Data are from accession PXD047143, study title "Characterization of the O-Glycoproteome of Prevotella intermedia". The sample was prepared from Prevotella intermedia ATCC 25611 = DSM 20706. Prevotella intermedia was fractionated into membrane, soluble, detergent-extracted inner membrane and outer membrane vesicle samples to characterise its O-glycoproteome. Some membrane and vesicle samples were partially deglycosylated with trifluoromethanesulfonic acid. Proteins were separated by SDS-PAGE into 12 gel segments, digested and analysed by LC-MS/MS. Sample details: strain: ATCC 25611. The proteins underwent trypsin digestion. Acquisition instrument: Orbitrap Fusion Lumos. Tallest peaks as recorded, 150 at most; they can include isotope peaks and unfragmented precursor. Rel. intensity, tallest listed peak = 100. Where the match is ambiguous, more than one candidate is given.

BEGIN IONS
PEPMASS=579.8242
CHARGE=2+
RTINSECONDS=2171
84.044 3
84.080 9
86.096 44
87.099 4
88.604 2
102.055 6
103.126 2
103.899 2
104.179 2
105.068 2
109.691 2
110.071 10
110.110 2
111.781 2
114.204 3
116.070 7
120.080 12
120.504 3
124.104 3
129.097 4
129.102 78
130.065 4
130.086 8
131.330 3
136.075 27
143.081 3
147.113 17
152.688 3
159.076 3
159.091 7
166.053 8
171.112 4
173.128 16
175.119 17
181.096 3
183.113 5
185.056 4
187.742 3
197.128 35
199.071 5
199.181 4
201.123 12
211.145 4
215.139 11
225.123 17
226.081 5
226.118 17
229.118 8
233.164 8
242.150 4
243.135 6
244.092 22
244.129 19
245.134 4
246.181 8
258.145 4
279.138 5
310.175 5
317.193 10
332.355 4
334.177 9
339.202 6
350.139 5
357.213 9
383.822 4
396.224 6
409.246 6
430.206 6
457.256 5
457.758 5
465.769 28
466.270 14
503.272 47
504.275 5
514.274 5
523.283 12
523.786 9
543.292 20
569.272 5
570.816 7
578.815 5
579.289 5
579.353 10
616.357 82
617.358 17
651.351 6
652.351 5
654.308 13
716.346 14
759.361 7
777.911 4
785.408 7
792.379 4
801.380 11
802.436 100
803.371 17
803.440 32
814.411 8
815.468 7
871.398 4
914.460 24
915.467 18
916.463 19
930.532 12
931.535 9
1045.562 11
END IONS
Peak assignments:
y1 +R	175.12
y3 +AA	317.19
y4 +W	503.27
y5 +L	616.36
y6 +W	802.44
y7 +K	930.53
y7 2+	465.77
y8 +D	1045.56
y8 2+	523.28
b2 +ID	229.12
b3 +K	357.21
b4 +W	543.29
y6-NH3	785.41
y8-H2O 2+	514.27
b3-H2O	339.20
a2	201.12
precursor-H2O 2+	570.82
internal AA	143.08
internal DK	244.13
internal DKW	430.21
immonium K-NH3	84.08
immonium L/I	86.10
immonium W	159.09
immonium L/I isotope	87.10
internal DK isotope	245.13
y7 2+ isotope	466.27
y4 isotope	504.28
y8 2+ isotope	523.79
y5 isotope	617.36
y6 isotope	803.44
y7 isotope	931.54
Peptide call: IDKWLWAAR
Conf.: confident
Modified residues: none
Formula: C56H83N15O12
Calculated monoisotopic mass: 1157.6346 Da
Share of listed intensity explained: 47%
Cleavages seen: 7 of 8
Order not shown by the fragments: none
Probable co-eluting peptide: ENLSFC[Carbamidomethyl]YVK/2 at m/z 580.28, with y1 147.11, b2 244.09, y2 246.18, y3 409.25, y4 569.27, y5 716.35, y6 803.37, y7 916.46